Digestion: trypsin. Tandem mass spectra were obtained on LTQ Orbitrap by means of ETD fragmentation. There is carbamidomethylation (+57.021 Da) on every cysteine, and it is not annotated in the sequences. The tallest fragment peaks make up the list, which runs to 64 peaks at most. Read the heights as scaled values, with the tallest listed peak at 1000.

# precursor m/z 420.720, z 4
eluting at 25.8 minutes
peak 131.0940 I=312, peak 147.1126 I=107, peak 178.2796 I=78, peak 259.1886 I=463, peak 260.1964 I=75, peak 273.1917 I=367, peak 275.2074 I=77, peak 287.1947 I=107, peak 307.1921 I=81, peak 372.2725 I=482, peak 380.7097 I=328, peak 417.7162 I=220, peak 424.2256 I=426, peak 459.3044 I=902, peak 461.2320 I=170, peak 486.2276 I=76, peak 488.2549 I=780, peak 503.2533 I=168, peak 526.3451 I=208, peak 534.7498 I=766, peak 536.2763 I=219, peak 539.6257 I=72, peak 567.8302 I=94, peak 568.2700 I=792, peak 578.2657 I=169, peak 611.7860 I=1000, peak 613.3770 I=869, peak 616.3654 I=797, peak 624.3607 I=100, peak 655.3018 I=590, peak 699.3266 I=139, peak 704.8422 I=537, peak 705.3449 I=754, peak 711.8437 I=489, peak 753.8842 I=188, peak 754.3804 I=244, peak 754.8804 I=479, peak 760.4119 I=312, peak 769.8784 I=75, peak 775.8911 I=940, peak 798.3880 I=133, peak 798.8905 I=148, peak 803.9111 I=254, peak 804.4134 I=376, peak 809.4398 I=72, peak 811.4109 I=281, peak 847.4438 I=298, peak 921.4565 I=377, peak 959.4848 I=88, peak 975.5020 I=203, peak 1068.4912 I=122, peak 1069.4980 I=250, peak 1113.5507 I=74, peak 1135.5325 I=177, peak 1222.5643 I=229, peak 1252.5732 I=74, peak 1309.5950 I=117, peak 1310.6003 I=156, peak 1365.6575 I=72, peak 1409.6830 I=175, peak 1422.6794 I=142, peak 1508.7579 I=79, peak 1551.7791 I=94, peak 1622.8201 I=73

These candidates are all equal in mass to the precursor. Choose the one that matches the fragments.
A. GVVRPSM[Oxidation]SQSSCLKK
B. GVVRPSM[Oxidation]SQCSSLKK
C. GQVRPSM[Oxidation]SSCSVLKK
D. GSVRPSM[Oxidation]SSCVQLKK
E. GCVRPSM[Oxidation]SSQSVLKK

The peptide is GVVRPSM[Oxidation]SQCSSLKK (B). Matched c and z fragment ions: 30 for A, 35 for B, 10 for C, 10 for D and 10 for E.

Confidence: almost certain
Interpreted peaks: 131.0940 is z1, 147.1126 is y1, 259.1886 is z2, 260.1964 is z2+H, 273.1917 is c3, 275.2074 is y2, 307.1921 is c6^2, 372.2725 is z3, 380.7097 is c7^2, 417.7162 is z7^2, 424.2256 is c8^2, 459.3044 is z4, 461.2320 is z8^2, 488.2549 is c9^2, 503.2533 is z13^3, 526.3451 is c5, 534.7498 is z9^2, 536.2763 is z14^3, 568.2700 is c10^2, 578.2657 is z10^2, 611.7860 is c11^2, 613.3770 is c6, 655.3018 is c12^2, 704.8422 is z12^2, 705.3449 is z12^2 iso1, 711.8437 is c13^2, 754.3804 is z13^2, 760.4119 is c7, 775.8911 is c14^2, 803.9111 is z14^2, 804.4134 is z14^2 iso1, 847.4438 is c8, 921.4565 is z8, 975.5020 is c9, 1068.4912 is z9, 1069.4980 is z9+H, 1135.5325 is c10, 1222.5643 is c11, 1252.5732 is z11, 1309.5950 is c12, 1310.6003 is c12 iso1, 1409.6830 is z12+H, 1422.6794 is c13, 1508.7579 is z13+H